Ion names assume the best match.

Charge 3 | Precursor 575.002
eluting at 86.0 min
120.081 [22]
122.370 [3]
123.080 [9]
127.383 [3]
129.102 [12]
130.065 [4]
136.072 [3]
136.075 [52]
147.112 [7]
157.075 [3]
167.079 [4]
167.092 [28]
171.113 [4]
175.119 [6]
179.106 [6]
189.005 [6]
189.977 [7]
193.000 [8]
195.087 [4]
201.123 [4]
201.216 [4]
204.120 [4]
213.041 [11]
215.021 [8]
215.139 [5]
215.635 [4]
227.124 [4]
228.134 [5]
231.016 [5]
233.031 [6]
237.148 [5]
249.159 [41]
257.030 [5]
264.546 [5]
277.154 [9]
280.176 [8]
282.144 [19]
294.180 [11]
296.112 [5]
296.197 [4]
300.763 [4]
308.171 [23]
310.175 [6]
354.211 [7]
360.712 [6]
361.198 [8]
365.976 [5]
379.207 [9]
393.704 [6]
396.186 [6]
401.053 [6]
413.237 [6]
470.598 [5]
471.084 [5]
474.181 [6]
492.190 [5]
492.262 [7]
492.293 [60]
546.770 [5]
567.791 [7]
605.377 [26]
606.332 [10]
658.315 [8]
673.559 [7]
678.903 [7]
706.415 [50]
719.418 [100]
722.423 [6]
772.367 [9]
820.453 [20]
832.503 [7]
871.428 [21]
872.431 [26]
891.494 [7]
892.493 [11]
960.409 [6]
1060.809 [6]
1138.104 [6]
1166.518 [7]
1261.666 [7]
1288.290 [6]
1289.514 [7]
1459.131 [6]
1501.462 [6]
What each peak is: 120.08 = imm. F, 129.10 = y1-H2O, 147.11 = y1, 167.09 = a1, 195.09 = b1, 215.14 = int TI, 228.13 = int IN, 277.15 = y2-NH3, 280.18 = a2, 294.18 = y2, 308.17 = b2, 361.20 = b3-H2O, 379.21 = b3, 413.24 = int PTTI, 492.29 = b4, 605.38 = b5, 706.42 = y6, 719.42 = b6, 820.45 = y7, 832.50 = b7, 891.49 = y8
Best candidate: (+57.02)-HIAIINLANPTTIFK
Probability: 50%
Close rivals: H(+57.02)IAIINLANPTTIFK - 40%
The doubt is over which residue is modified.
From protein: mRNA export factor GLE2 (GLE2, P40066) | Position in protein: 187-201 | Precursor neutral mass: 1721.984 Da

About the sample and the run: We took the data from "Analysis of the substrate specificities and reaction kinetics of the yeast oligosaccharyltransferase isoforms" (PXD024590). The sample comes from Saccharomyces cerevisiae. Recorded for this sample: strain: BY4742 derivative; material: purified oligosaccharyltransferase complex; genotype: OST3 complex only (ost6 deletion, OST3 overexpression, OST4-1D4 tag); extract: tryptic peptides, EndoH deglycosylated. The proteins had been digested by trypsin. Run on Q Exactive, fragmented with HCD.